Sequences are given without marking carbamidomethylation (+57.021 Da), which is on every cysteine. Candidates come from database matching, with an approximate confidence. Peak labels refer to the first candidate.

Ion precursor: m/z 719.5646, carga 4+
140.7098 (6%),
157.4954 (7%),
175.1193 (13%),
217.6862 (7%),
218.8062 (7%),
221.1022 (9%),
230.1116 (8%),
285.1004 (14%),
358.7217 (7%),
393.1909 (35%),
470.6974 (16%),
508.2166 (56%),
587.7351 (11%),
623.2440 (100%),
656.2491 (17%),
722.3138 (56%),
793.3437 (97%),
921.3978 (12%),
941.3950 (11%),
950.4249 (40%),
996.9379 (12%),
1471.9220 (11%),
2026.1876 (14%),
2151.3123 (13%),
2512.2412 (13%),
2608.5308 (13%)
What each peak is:
y1+	175.1193
b2-CH4SO+	221.1022
TQ internal	230.1116
b2+	285.1004
y3+	393.1909
b8++	470.6974
y4+	508.2166
y5+	623.2440
b5+	656.2491
y6+	722.3138
y7+	793.3437
y8+	921.3978
y19++	996.9379
Peptide call: M(+15.99)HNEQVQGLVSHDGM(+15.99)TGTQAVDDMSR - high, 90%
Modifications: oxidation on M1 and oxidation on M15
Calculated monoisotopic mass: 2874.2331 Da
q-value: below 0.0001
From protein: NADH-quinone oxidoreductase subunit B (nuoB, Q6MIR4)
Organism: Bdellovibrio bacteriovorus

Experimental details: The study tests whether the histone-fold protein Bd0055 is an abundant chromatin component in the predatory bacterium Bdellovibrio bacteriovorus. Label-free proteomics was done on whole cell extracts of attack-phase cells and on sucrose-gradient fractions (soluble top fraction versus nucleoid fraction) to measure protein abundance and nucleoid enrichment. This deposit holds whole cell extract runs and top-fraction runs, each in duplicate. Recorded for this sample: organism: Bdellovibrio bacteriovorus; material: cells; extract: whole cell extract; method: Q Exactive, HCD, 120 min gradient. Enzyme: trypsin. How were the ions fragmented? By HCD.